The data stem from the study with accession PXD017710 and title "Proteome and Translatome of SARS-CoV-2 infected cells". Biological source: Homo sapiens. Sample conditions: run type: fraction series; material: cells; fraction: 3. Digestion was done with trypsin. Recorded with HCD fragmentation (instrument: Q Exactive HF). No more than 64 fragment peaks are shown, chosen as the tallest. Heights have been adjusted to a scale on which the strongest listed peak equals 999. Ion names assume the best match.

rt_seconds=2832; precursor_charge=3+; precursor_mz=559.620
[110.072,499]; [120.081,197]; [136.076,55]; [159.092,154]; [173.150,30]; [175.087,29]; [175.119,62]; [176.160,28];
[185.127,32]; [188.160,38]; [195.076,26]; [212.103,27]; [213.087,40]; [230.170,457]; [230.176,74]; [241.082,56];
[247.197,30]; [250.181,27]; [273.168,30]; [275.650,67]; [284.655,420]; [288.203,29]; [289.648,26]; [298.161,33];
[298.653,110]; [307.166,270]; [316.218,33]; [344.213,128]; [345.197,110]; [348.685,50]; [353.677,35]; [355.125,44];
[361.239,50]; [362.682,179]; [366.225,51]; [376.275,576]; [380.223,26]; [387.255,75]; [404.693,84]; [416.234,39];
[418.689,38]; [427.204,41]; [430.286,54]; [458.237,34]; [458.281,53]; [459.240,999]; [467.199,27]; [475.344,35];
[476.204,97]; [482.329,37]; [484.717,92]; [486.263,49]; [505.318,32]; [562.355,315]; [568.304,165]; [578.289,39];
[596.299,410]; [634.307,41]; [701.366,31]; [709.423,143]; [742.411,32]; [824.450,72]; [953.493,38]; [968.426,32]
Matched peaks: 376.275 y1 | 562.355 y2 | 709.423 y3 | 824.450 y4 | 953.493 y5 | 344.213 b1 | 459.240 b2 | 596.299 b3 | 298.653 b3^2 | 362.682 b4^2 | 427.204 b5^2 | 968.426 b6 | 484.717 b6^2 | 273.168 y2-17^2 | 578.289 b3-18 | 289.648 b3-18^2 | 353.677 b4-18^2 | 418.689 b5-17^2 | 476.204 b6-17^2 | 316.218 a1 | 568.304 a3 | 110.072 Imm-H | 120.081 Imm-F | 159.092 Imm-W | 230.170 intact tag
Best candidate: (tmt)-NDHQEDFWK(tmt) (prob. 99%)
PTMs: a TMT 6/10/11-plex tag on the N-terminus and a TMT 6/10/11-plex tag on K9
Molecular formula: C70[13C]8H111N17[15N]2O22
Matched intensity: 68%
Backbone bonds with an ion: 8 of 8
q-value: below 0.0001
Protein: Aminopeptidase B (RNPEP, Q9H4A4)
Residues: 582-590
Precursor neutral mass: 1675.838 Da
Residues the ladder does not order: none